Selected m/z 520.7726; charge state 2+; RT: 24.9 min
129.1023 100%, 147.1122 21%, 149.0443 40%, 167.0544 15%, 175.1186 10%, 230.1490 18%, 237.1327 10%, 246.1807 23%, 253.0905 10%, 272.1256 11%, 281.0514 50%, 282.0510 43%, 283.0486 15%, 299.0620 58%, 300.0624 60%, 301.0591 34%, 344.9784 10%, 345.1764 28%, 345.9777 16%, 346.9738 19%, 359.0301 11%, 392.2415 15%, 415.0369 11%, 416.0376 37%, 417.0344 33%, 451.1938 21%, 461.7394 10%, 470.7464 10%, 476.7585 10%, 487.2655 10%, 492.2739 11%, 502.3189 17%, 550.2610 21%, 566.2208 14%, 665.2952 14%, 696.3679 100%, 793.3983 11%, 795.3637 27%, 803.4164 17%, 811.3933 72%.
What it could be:
* TKDPTHDVK | 98%
PTMs: none
Mass error: +0.8 ppm
Matched intensity: 41%
Bond coverage: 4 of 8
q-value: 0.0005
Protein's organism: Homo sapiens
Observed mass: 1039.531 Da
Order not fixed by the main ion series: T1-K2, P4-D7
Peak annotations:
129.1023  y1-H2O
147.1122  y1
230.1490  b2
246.1807  y2
345.1764  b3
451.1938  internal DPTH
461.7394  y8-NH3^2+
550.2610  internal PTHDV
696.3679  y6
795.3637  b7
811.3933  y7

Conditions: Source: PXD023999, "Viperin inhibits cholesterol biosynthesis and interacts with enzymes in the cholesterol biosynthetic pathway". The sample was taken from Homo sapiens. Recorded for this sample: strain: HEK293T; material: cells; genotype: 3x-FLAG empty vector; treatment: anti-FLAG pull-down; extract: anti-FLAG immunoprecipitation. The proteins were cleaved with trypsin. Tandem mass spectra were obtained on Orbitrap Fusion by means of HCD fragmentation.